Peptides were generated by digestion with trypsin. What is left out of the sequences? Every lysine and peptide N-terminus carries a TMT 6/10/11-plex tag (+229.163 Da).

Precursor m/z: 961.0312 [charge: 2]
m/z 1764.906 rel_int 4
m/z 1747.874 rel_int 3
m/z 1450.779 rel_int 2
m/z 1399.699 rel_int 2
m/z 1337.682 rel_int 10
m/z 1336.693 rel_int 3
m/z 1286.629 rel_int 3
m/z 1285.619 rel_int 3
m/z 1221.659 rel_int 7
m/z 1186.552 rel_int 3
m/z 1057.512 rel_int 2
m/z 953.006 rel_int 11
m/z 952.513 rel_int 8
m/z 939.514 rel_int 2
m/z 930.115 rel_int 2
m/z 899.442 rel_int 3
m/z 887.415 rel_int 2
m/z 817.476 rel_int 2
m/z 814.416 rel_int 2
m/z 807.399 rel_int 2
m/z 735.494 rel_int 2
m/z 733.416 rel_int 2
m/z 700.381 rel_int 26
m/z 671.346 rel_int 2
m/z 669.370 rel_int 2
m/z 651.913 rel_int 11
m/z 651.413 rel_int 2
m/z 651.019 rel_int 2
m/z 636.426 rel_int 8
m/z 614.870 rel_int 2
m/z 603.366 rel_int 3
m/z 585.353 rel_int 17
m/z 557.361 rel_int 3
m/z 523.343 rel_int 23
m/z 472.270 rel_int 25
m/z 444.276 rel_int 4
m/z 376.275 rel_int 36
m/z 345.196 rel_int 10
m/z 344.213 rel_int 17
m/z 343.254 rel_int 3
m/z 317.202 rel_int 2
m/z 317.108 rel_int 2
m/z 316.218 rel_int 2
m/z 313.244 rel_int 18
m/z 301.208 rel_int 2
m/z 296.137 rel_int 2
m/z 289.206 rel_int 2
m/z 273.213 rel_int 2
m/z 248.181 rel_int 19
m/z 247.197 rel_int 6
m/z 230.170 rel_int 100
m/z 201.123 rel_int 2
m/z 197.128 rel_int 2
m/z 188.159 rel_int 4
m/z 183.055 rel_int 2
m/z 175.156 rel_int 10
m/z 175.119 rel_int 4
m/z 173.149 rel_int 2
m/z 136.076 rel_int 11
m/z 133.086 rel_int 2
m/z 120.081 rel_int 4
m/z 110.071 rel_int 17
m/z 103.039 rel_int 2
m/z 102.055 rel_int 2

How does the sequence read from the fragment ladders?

Since the precursor at m/z 961.0312 has charge 2+, its neutral mass is 1920.048 Da.

y ions read from the C-terminal end; the starting point is water plus a proton (19.018):
y1 376.275: +357.257 = K(+229.16)
y2 523.343: +147.068 = F
y3 636.426: +113.083 = L/I
y4 735.494: +99.068 = V
y(n) 1221.659: +486.165 = an unassigned stretch
y(n) 1336.693: +115.034 = tentatively D
Subtracting the last y ion from MH+: 584.36 = an unassigned stretch

We read the b series from the N-terminus, starting from a proton (1.007):
b1 344.213: +343.206 = N with the terminal +229.16
b2 472.270: +128.057 = Q
b3 585.353: +113.083 = L/I
b4 700.381: +115.028 = tentatively D
b5 814.416: +114.035 = N
b7 1057.512: +243.096 = perhaps D + Q, or E + N, or G + W (order unknown)
b8 1186.552: +129.040 = E
b9 1285.619: +99.067 = V
How far from the last b ion to MH+ minus water? 617.43 = an unassigned stretch

What the steps support is NQL<115.028>N<243.096>EVLFK; they leave the rest open. Mass does not tell L from I, so L stands for either.

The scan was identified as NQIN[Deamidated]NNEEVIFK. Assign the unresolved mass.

Gap 115.028 -> N[Deamidated] (115.027)
Gap 243.096 -> NE (243.086)
Whole peptide: calculated 1920.036 Da, measured 1920.048.

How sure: confident, 99%
Fragment matches: intact tag at 230.170, y1 at 376.275, b4 at 700.381, b2 at 472.270, y2 at 523.343, b1 at 344.213, b3 at 585.353, y3 at 636.426, p-NH3(2+) at 952.513, y8 at 1221.659, a2 at 444.276, immonium F at 120.081, a3 at 557.361, y9 at 1336.693, b9 iso1 at 1286.629, b9 at 1285.619, b8 at 1186.552, b5 at 814.416, a1 at 316.218, b7 at 1057.512, y4 at 735.494, immonium E at 102.055